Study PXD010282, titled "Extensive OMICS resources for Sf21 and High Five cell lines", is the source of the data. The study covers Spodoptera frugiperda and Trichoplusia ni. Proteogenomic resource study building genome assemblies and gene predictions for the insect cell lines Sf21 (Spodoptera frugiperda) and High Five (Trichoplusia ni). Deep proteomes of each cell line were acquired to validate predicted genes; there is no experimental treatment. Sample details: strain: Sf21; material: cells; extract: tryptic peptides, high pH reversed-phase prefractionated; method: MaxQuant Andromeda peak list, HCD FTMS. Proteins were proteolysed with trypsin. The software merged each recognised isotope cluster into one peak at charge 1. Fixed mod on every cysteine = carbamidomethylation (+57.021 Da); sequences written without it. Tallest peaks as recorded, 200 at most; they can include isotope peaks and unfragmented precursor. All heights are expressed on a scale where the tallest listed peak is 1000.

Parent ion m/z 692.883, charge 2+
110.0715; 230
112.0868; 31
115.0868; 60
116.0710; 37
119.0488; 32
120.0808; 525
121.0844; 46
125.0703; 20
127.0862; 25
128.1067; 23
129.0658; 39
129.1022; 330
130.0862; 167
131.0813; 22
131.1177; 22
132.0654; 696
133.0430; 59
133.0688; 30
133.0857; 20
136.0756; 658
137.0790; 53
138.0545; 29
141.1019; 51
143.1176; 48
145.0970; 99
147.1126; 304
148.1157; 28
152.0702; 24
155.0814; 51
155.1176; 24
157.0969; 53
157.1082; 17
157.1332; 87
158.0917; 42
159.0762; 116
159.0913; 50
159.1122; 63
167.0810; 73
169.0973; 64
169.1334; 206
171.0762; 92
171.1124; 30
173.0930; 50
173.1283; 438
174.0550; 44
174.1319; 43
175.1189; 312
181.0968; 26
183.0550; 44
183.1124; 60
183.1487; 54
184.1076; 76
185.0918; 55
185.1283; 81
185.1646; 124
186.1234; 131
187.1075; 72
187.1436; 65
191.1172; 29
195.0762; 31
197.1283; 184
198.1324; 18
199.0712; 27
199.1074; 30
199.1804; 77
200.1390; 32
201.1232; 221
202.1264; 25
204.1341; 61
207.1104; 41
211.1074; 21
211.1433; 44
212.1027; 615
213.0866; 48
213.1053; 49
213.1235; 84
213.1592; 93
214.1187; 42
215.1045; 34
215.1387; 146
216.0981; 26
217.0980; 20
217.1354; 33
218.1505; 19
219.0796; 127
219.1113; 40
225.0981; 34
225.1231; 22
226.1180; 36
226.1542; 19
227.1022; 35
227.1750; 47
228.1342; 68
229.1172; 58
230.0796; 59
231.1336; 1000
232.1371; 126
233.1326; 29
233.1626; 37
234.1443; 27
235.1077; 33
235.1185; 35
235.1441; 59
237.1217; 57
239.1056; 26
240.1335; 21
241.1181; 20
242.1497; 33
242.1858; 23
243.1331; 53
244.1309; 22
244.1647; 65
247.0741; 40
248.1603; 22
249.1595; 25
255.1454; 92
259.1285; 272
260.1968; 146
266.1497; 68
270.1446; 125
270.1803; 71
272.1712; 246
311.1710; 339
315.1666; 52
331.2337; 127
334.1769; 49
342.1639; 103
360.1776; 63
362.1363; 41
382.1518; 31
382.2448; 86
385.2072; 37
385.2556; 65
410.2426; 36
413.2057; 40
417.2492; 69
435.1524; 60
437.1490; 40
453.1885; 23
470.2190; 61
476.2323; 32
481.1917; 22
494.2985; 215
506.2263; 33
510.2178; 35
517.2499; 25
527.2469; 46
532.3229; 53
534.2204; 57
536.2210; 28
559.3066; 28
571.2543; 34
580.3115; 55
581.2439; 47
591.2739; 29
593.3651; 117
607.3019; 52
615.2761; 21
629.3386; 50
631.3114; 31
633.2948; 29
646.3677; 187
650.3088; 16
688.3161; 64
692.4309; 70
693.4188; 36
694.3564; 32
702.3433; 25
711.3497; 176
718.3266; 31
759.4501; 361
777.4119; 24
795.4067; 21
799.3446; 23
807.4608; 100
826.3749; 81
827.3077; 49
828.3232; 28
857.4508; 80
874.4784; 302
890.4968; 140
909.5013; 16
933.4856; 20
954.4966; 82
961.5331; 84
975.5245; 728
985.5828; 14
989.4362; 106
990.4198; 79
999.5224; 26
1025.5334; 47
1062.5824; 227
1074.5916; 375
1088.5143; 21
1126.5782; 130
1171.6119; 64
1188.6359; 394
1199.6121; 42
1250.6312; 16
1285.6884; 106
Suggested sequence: VPNVTDINFLPR
Assignment confidence: secure
Competing matches: none
PTMs: none | Elemental formula: C63H101N17O18 | Monoisotopic mass: 1383.7510 Da | Matched intensity: 27% | Neutral mass: 1383.751 Da | Stretches of unproven order: none
Fragment ions:
175.1189: y1
272.1712: y2
385.2556: y3
532.3229: y4
646.3677: y5
759.4501: y6
874.4784: y7
975.5245: y8
1074.5916: y9
1188.6359: y10
1285.6884: y11
197.1283: b2
311.1710: b3
410.2426: b4
157.1082: y1-H2O
158.0917: y1-NH3
255.1454: y2-NH3
629.3386: y5-NH3
857.4508: y7-NH3
1171.6119: y10-NH3
169.1334: a2
382.2448: a4
315.1666: int(NVT)
527.2469: int(PNVTD)
112.0868: R-NH3 immonium
120.0808: F immonium
121.0844: F immonium M+1
198.1324: b2 M+1